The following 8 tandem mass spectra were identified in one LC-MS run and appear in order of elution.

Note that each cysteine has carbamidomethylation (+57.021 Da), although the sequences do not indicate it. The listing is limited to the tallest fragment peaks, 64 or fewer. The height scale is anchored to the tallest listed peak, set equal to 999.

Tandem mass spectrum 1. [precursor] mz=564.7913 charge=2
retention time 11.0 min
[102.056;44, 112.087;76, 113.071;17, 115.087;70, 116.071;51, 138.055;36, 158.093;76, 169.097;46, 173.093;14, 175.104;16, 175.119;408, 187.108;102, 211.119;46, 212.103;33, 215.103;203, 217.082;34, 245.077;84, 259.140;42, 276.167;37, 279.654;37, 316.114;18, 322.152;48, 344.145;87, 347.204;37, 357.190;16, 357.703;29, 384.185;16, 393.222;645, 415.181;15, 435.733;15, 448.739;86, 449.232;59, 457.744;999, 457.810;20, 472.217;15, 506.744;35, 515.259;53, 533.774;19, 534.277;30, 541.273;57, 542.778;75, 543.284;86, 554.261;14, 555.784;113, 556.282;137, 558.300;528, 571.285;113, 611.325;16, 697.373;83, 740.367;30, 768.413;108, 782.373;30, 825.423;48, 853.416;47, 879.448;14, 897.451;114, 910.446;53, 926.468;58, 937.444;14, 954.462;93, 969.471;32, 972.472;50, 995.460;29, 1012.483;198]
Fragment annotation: 175.12 -> y1, 276.17 -> y2, 347.20 -> y3, 558.30 -> y5, 279.65 -> y5²⁺, 357.70 -> y6²⁺, 393.22 -> y7²⁺, 457.74 -> y8²⁺, 515.26 -> y9²⁺, 215.10 -> b2, 344.15 -> b3, 415.18 -> b4, 571.29 -> b5, 782.37 -> b7, 853.42 -> b8, 954.46 -> b9, 158.09 -> y1-NH3, 259.14 -> y2-NH3, 541.27 -> y5-NH3, 697.37 -> y6-NH3, 768.41 -> y7-NH3, 897.45 -> y8-NH3, 448.74 -> y8-H2O²⁺, 449.23 -> y8-NH3²⁺, 1012.48 -> y9-NH3, 506.74 -> y9-NH3²⁺, 554.26 -> b5-NH3, 937.44 -> b9-NH3, 187.11 -> a2, 825.42 -> a8, 926.47 -> a9, 555.78 -> p-H2O²⁺, 556.28 -> p-NH3²⁺, 173.09 -> internal AT, 212.10 -> internal PN, 217.08 -> internal DE-CO, 245.08 -> internal DE, 316.11 -> internal DEA, 357.19 -> internal EAR, 384.19 -> internal PNAT, 472.22 -> internal DEAR, 102.06 -> imm. E, 112.09 -> imm. R-NH3
Peptide: VDEARPNATR
Chance of being right: 0.99
Modifications: none
Mass error: -0.3 ppm
Matched intensity: 86%
Protein match: Antifreeze protein (hiC12, Q9SLP7)

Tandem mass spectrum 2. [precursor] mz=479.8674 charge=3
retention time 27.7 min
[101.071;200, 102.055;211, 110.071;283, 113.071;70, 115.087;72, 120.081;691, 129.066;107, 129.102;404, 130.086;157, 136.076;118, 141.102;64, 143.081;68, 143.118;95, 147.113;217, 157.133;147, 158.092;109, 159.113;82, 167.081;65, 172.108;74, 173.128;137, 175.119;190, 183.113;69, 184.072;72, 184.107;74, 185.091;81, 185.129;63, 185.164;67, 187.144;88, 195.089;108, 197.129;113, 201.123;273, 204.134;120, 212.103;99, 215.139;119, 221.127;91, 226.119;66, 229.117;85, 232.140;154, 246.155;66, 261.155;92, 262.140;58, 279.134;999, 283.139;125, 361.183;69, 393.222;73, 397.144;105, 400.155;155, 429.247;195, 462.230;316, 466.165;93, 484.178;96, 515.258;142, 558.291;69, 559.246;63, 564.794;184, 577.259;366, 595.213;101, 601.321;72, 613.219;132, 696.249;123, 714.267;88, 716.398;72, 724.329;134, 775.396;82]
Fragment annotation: 175.12 -> y1, 232.14 -> y2, 361.18 -> y3, 462.23 -> y4, 577.26 -> y5, 724.33 -> y6, 195.09 -> b2, 397.14 -> b4, 484.18 -> b5, 613.22 -> b6, 714.27 -> b7, 158.09 -> y1-NH3, 559.25 -> y5-H2O, 466.17 -> b5-H2O, 595.21 -> b6-H2O, 102.06 -> imm. E, 110.07 -> imm. H, 120.08 -> imm. F
Peptide: HGSDSETFDTEGR
Chance of being right: 0.99
Modifications: none
Mass error: -0.0 ppm
Matched intensity: 35%

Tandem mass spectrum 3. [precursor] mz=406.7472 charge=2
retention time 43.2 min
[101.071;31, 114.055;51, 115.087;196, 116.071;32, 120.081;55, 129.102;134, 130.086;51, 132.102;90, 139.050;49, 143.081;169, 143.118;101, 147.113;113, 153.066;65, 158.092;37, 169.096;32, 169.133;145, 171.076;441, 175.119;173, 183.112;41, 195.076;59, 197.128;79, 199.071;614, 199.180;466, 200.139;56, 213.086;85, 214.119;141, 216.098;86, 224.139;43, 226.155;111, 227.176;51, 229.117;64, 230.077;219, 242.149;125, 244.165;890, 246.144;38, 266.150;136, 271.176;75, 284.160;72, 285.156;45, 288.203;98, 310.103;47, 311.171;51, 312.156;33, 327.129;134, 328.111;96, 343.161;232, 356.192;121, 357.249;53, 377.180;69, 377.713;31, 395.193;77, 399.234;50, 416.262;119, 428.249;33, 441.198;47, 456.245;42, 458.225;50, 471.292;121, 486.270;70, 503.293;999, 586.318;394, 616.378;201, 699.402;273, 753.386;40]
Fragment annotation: 147.11 -> y1, 244.17 -> y2, 357.25 -> y3, 471.29 -> y4, 586.32 -> y5, 699.40 -> y6, 227.18 -> b2, 456.25 -> b4, 129.10 -> y1-H2O, 130.09 -> y1-NH3, 226.16 -> y2-H2O, 199.18 -> a2, 428.25 -> a4, 343.16 -> internal IDN
Peptide: IIDNLPK
Chance of being right: 0.99
Modifications: none
Mass error: -0.6 ppm
Matched intensity: 33%

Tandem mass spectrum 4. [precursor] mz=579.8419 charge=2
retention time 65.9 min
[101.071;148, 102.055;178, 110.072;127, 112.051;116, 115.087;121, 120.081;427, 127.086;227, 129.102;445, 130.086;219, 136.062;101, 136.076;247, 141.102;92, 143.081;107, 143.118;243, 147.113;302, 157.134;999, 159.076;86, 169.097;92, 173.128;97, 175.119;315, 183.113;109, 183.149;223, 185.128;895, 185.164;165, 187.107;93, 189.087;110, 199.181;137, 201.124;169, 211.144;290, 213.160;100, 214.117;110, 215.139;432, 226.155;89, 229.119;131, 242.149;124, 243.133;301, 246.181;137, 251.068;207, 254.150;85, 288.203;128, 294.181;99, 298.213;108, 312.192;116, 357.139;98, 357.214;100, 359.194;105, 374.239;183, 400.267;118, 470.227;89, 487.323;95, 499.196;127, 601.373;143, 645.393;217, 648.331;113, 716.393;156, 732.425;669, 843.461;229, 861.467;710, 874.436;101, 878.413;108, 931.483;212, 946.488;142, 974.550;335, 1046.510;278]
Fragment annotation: 147.11 -> y1, 246.18 -> y2, 374.24 -> y3, 487.32 -> y4, 645.39 -> y6, 732.43 -> y7, 861.47 -> y8, 974.55 -> y9, 185.13 -> b2, 298.21 -> b3, 129.10 -> y1-H2O, 130.09 -> y1-NH3, 357.21 -> y3-NH3, 843.46 -> y8-H2O, 157.13 -> a2, 359.19 -> internal SGTL, 101.07 -> imm. Q, 102.06 -> imm. E
Peptide: ALIESGTLQVK
Chance of being right: 0.99
Modifications: none
Mass error: +3.2 ppm
Matched intensity: 45%
Protein match: FAD-binding FR-type domain-containing protein (D9Q98_006609, A0A9D4TKH6)

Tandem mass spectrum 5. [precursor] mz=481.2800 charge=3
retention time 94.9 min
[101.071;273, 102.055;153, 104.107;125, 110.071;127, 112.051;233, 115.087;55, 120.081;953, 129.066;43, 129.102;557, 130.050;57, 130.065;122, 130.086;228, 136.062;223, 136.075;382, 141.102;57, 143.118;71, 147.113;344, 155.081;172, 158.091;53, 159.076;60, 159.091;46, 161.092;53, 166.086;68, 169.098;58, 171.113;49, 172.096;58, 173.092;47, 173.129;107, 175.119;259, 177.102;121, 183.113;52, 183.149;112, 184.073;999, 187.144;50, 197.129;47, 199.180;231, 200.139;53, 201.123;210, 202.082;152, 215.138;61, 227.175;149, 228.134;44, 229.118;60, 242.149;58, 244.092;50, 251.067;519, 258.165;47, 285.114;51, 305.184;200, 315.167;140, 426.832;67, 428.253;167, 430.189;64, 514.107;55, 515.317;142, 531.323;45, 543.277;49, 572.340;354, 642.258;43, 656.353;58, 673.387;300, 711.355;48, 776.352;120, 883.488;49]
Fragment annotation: 147.11 -> y1, 305.18 -> y3, 515.32 -> y5, 258.17 -> y5²⁺, 572.34 -> y6, 673.39 -> y7, 227.18 -> b2, 428.25 -> b4, 129.10 -> y1-H2O, 130.09 -> y1-NH3, 201.12 -> y4-NH3²⁺, 883.49 -> y9-H2O, 199.18 -> a2, 315.17 -> internal LSN, 430.19 -> internal SNID
Peptide: ILSNIDLTGPIGTK
Chance of being right: 0.99
Modifications: none
Mass error: -0.4 ppm
Matched intensity: 32%
Protein match: FHA domain-containing protein (D9Q98_008326, A0A9D4YTA8)

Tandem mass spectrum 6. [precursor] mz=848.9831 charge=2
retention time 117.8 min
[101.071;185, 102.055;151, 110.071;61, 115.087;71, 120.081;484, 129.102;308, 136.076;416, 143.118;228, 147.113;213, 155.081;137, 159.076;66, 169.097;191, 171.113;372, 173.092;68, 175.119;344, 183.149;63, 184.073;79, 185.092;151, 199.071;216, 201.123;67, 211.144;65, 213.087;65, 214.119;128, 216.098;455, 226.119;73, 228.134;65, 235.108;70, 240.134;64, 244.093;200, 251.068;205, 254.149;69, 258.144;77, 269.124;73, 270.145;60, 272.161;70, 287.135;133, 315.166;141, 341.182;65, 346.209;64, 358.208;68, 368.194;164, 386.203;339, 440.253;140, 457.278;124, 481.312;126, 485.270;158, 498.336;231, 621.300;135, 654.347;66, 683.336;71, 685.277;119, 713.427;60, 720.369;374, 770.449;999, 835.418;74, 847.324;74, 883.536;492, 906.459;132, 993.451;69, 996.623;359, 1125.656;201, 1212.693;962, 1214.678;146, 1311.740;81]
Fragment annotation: 175.12 -> y1, 498.34 -> y4, 713.43 -> y6, 770.45 -> y7, 883.54 -> y8, 996.62 -> y9, 1125.66 -> y10, 1212.69 -> y11, 171.11 -> b2, 272.16 -> b3, 386.20 -> b4, 485.27 -> b5, 481.31 -> y4-NH3, 254.15 -> b3-H2O, 368.19 -> b4-H2O, 683.34 -> b7-H2O, 143.12 -> a2, 358.21 -> a4, 457.28 -> a5, 155.08 -> internal AT-H2O, 173.09 -> internal AT, 183.15 -> internal PL-CO, 211.14 -> internal PL, 214.12 -> internal NV, 216.10 -> internal TN, 269.12 -> internal ATN-H2O, 287.14 -> internal ATN, 315.17 -> internal TNV, 102.06 -> imm. E
Peptide: VATNVSELIGNTPLLR
Chance of being right: 0.99
Modifications: none
Mass error: -0.2 ppm
Matched intensity: 58%
Protein match: Cysteine synthase (D9Q98_000179, A0A9D4TYX6)

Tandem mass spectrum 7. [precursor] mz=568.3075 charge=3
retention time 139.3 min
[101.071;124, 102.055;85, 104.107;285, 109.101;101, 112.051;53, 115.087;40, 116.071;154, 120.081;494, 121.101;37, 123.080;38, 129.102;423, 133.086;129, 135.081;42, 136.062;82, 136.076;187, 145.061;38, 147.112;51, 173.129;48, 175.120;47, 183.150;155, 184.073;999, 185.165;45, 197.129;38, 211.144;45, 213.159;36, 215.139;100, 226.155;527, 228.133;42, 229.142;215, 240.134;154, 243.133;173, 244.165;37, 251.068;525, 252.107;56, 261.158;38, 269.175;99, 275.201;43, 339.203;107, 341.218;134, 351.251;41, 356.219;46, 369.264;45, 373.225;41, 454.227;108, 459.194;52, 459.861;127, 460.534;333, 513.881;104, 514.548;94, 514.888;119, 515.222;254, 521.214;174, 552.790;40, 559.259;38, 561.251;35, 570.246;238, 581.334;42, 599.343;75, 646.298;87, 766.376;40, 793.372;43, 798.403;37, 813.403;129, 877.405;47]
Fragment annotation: 116.07 -> y1, 244.17 -> y2, 341.22 -> y3, 766.38 -> y6, 552.79 -> y9²⁺, 145.06 -> b2, 599.34 -> b6, 226.16 -> y2-H2O, 877.41 -> y7-NH3, 240.13 -> b3-H2O, 581.33 -> b6-H2O, 101.07 -> imm. Q, 102.06 -> imm. E, 120.08 -> imm. F, 136.08 -> imm. Y
Peptide: GSLELVPLQDYFPKP
Chance of being right: 0.90
Modifications: none
Mass error: +1.7 ppm
Matched intensity: 26%
Protein match: Carbamoyl phosphate synthase arginine-specific large chain, chloroplastic (D9Q98_008071, A0A9D4YTS2)

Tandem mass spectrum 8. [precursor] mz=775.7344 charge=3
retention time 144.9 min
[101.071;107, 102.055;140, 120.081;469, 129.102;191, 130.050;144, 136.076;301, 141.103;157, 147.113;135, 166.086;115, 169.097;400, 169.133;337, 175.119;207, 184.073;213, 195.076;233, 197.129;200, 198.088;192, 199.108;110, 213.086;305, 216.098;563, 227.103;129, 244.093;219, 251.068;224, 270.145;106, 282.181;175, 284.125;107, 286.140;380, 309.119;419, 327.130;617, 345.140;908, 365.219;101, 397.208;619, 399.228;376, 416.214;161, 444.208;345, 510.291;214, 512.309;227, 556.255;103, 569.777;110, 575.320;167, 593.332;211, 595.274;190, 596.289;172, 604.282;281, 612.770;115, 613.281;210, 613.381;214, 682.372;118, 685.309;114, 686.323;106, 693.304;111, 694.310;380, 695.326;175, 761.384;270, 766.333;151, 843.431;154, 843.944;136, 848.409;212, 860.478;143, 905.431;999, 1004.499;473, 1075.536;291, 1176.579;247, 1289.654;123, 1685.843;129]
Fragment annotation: 175.12 -> y1, 575.32 -> y5, 761.38 -> y7, 848.41 -> y8, 905.43 -> y9, 1004.50 -> y10, 1075.54 -> y11, 1176.58 -> y12, 1289.65 -> y13, 1685.84 -> y17, 843.43 -> y17²⁺, 130.05 -> b1, 345.14 -> b3, 444.21 -> b4, 213.09 -> b2-H2O, 327.13 -> b3-H2O, 102.06 -> a1, 416.21 -> a4, 282.18 -> internal PAL, 365.22 -> internal PVPA, 397.21 -> internal PALD, 510.29 -> internal PALDL, 593.33 -> internal PVPALD
Peptide: [+42.0106]-STNVPVPALDLTAVGSGESELAR
Chance of being right: 0.99
Modifications: acetylation on the N-terminus
Mass error: -2.0 ppm
Matched intensity: 45%
Protein match: Uncharacterized protein (D9Q98_008196, A0A9D4YTB7)

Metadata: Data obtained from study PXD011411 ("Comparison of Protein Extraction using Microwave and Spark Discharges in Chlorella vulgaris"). The sample was prepared from Chlorella vulgaris. Conditions of this sample: material: whole cells; treatment: spark discharge; extract: pellet; time: directly processed. Digest: trypsin. Run on Q Exactive, fragmented with HCD.